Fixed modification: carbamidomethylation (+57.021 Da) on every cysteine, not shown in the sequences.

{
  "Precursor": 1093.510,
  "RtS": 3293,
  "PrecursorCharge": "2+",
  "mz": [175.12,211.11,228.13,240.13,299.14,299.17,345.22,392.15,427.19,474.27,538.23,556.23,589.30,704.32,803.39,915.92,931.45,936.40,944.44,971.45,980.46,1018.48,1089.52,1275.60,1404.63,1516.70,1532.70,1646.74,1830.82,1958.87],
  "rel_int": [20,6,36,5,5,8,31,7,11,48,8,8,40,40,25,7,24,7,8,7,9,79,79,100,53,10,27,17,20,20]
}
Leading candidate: VQAGPSNQEWASQVDDEGLR (confidence 99%)
Theoretical neutral mass: 2185.0036 Da; Matched intensity: 93%; From protein: aspartate kinase (PANT1444_LOCUS13480, A0A7S0EUU4); Taxon: Phaeocystis antarctica; Observed mass: 2185.005 Da; Stretches of unproven order: V1-Q2, P5-S6, G18-L19
Fragment assignments: y1 = 175.12; b2-NH3 = 211.11; b2 = 228.13; internal PSN = 299.14; b3 = 299.17; y3 = 345.22; internal PSNQ = 427.19; y4 = 474.27; internal PSNQE = 556.23; y5 = 589.30; y6 = 704.32; y7 = 803.39; y16^2 = 915.92; y8 = 931.45; y17^2 = 944.44; y9 = 1018.48; y10 = 1089.52; y11 = 1275.60; y12 = 1404.63; y13 = 1532.70; y14 = 1646.74; y16 = 1830.82; y18 = 1958.87

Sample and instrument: The sample under study is from Phaeocystis antarctica. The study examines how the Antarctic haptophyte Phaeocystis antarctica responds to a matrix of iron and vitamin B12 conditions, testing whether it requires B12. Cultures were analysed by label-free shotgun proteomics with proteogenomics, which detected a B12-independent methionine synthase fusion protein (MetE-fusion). Proteins were subjected to digestion with trypsin. Acquisition was done on Q Exactive.